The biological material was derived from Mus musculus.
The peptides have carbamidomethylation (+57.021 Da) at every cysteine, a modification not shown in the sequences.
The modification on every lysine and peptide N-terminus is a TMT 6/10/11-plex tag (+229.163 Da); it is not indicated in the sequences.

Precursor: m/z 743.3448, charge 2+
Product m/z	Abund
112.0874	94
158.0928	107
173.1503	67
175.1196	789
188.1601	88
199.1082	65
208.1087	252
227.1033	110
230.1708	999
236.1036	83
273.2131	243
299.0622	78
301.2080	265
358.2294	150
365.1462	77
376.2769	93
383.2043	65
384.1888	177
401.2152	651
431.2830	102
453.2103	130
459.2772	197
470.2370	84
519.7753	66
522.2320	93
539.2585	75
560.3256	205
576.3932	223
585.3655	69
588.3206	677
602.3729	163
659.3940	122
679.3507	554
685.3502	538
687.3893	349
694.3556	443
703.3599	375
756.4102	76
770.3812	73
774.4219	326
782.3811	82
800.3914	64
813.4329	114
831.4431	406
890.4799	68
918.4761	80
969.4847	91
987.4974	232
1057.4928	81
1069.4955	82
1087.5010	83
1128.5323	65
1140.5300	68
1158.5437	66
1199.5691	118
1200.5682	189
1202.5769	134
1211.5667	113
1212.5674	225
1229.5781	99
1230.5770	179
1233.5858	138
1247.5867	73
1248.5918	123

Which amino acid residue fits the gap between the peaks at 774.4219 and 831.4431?
The gap comes to 57.0212. The residue that fits is glycine (G), residue mass 57.0215.

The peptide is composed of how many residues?
Length: 12 residues.

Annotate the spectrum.
175.1196 -> y1, 401.2152 -> y3, 301.2080 -> b1, 358.2294 -> b2, 459.2772 -> b3, 588.3206 -> b4, 687.3893 -> b5, 774.4219 -> b6, 831.4431 -> b7, 918.4761 -> b8, 158.0928 -> y1-NH3, 383.2043 -> y3-H2O, 384.1888 -> y3-NH3, 470.2370 -> y4-H3PO4, 800.3914 -> y8-H3PO4, 1087.5010 -> y11-H3PO4, 756.4102 -> b6-H2O, 813.4329 -> b7-H2O, 987.4974 -> b9-H3PO4, 273.2131 -> a1, 431.2830 -> a3, 560.3256 -> a4, 659.3940 -> a5, 890.4799 -> a8, 694.3556 -> parent-H3PO4²⁺, 199.1082 -> int PE-CO, 227.1033 -> int PE, 112.0874 -> immonium R-NH3, 230.1708 -> intact tag

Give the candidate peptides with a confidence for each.
AGTEVSGSS[Phospho]PER
Conf.: 99%

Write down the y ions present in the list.
y1 and y3.

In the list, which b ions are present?
b1, b2, b3, b4, b5, b6, b7 and b8.